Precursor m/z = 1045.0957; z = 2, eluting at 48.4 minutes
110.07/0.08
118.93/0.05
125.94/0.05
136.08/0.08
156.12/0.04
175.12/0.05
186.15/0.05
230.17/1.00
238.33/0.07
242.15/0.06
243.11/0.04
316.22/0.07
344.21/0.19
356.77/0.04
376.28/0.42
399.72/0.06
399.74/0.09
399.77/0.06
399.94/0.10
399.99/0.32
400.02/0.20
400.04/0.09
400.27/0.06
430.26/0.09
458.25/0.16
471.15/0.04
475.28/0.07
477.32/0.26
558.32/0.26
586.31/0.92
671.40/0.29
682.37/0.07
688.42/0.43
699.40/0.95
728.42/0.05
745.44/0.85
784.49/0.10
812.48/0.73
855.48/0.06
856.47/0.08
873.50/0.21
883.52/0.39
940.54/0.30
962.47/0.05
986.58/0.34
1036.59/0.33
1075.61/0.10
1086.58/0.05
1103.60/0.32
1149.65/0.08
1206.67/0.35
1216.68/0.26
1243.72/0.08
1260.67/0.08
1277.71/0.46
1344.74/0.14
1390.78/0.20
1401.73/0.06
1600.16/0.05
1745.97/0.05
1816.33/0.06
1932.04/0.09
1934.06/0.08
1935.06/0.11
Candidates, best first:
1. (tmt)-NNQLIAGYLQGPNTK(tmt): confident, 99%
PTMs: a TMT 6/10/11-plex tag on the N-terminus and a TMT 6/10/11-plex tag on K15
Calculated mass: 2088.1733 Da
Error: +1.7 ppm
Share of listed intensity explained: 83%
Organism: Rattus norvegicus
Measured neutral mass: 2088.177 Da
Stretches of unproven order: P12-N13
Assigned peaks: 230.17 cleaved tag; 699.40 b(4); 586.31 b(3); 745.44 y(5); 812.48 b(5); 1277.71 y(10); 688.42 y(4); 376.28 y(1); 883.52 b(6); 1206.67 y(9); 986.58 y(7); 1036.59 prec-NH3++; 1103.60 b(8); 940.54 b(7); 671.40 a(4); 1216.68 b(9); 558.32 a(3); 477.32 y(2); 873.50 y(6); 1390.78 y(11); 344.21 b(1); 458.25 b(2); 1344.74 b(10); 1075.61 a(8); 784.49 a(5); 430.26 a(2); 1149.65 y(8); 136.08 Y immonium; 1260.67 y(10)-NH3; 856.47 y(6)-NH3; 682.37 b(4)-NH3; 316.22 a(1); 242.15 int. QL; 728.42 y(5)-NH3; 1086.58 b(8)-NH3; 1745.97 y(14); 243.11 int. NQ

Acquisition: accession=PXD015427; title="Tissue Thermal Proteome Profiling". Origin (species): Rattus norvegicus. Proteins were cut into peptides with trypsin. The spectra come from Q Exactive, and fragmentation was by HCD.